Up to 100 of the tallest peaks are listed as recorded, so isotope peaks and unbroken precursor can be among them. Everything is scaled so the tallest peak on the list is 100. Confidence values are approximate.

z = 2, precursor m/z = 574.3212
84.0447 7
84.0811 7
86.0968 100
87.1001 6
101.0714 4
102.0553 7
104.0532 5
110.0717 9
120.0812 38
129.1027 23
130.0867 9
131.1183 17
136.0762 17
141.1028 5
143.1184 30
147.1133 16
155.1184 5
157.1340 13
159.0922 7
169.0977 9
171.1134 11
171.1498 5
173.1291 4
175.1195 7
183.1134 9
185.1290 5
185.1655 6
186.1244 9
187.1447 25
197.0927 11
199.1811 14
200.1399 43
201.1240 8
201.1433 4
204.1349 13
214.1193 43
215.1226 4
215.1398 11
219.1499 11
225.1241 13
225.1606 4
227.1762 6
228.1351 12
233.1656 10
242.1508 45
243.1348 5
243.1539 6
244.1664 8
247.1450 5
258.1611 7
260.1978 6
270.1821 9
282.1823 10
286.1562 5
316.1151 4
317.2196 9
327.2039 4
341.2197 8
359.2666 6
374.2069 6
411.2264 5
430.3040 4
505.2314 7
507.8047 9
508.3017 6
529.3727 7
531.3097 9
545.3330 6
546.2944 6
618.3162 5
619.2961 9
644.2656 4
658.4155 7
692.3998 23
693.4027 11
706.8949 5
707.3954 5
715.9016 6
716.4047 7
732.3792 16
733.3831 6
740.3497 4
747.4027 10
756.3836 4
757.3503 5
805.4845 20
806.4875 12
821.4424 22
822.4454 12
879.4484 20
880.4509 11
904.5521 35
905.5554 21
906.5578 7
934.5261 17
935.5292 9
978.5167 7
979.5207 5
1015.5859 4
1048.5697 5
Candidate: VNIEFDIIGK (near certain, 99%)
Molecular formula: C53H86N12O16 | Precursor error: -0.5 ppm | Backbone bonds with an ion: 9 of 9 | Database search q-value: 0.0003 | Residues whose order the peaks leave open: none
Matched peaks: 84.0447 E-H2O immonium, 84.0811 K-NH3 immonium, 86.0968 L/I immonium, 87.1001 L/I immonium isotope, 102.0553 E immonium, 120.0812 F immonium, 129.1027 y1-H2O, 130.0867 y1-NH3, 147.1133 y1, 186.1244 a2, 197.0927 b2-NH3, 204.1349 y2, 214.1193 b2, 215.1226 b2 isotope, 317.2196 y3, 327.2039 b3, 411.2264 y7++, 430.3040 y4, 505.2314 internal IEFD, 545.3330 y5, 692.3998 y6, 693.4027 y6 isotope, 821.4424 y7, 822.4454 y7 isotope, 934.5261 y8, 935.5292 y8 isotope, 1048.5697 y9

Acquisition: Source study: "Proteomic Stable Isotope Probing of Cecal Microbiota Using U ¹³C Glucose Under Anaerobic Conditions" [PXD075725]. Protease used: trypsin. The peptide ions were fragmented by HCD; the mass spectrometer was Orbitrap Fusion Lumos.